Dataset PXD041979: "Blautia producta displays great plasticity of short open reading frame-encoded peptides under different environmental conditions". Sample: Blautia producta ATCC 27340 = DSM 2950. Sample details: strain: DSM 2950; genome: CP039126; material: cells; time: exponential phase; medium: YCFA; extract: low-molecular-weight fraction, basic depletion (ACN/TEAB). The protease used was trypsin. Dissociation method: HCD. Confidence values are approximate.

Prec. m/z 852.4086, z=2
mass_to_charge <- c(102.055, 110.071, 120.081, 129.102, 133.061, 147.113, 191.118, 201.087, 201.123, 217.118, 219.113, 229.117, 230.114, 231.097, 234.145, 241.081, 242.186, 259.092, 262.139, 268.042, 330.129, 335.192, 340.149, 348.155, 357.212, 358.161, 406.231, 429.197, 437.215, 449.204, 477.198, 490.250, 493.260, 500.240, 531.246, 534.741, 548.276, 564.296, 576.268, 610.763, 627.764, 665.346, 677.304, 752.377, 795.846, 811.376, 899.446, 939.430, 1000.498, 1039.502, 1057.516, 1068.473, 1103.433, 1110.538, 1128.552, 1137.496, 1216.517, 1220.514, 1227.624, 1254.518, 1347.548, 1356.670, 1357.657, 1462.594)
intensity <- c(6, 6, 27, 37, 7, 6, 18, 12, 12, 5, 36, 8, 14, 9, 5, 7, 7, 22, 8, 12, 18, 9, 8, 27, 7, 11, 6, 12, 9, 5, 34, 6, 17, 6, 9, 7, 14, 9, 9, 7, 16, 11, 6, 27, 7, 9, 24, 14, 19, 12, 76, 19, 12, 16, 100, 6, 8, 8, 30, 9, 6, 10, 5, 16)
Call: FAEEVAGTFSTASATSK (prob. 0.99)
Mods: none
Calculated monoisotopic mass: 1702.8050 Da
Error: -1.4 ppm
Explained intensity: 74%
Bonds covered: 15 of 16
From protein: DUF4355 domain-containing protein (GXM18_17880, A0ABX6JAN9)
Species: Blautia producta
Annotation:
m/z 147.113: y1
m/z 234.145: y2
m/z 335.192: y3
m/z 406.231: y4
m/z 493.260: y5
m/z 564.296: y6
m/z 665.346: y7
m/z 752.377: y8
m/z 899.446: y9
m/z 1000.498: y10
m/z 1057.516: y11
m/z 1128.552: y12
m/z 1227.624: y13
m/z 1356.670: y14
m/z 219.113: b2
m/z 348.155: b3
m/z 477.198: b4
m/z 576.268: b5
m/z 129.102: y1-H2O
m/z 217.118: y2-NH3
m/z 1039.502: y11-H2O
m/z 1110.538: y12-H2O
m/z 191.118: a2
m/z 449.204: a4
m/z 201.087: int AE
m/z 201.123: int EV-CO
m/z 229.117: int EV
m/z 230.114: int AGT
m/z 231.097: int EE-CO
m/z 241.081: int EE-H2O
m/z 259.092: int EE
m/z 330.129: int AEE
m/z 340.149: int EEV-H2O
m/z 358.161: int EEV
m/z 429.197: int AEEV
m/z 102.055: Imm-E
m/z 120.081: Imm-F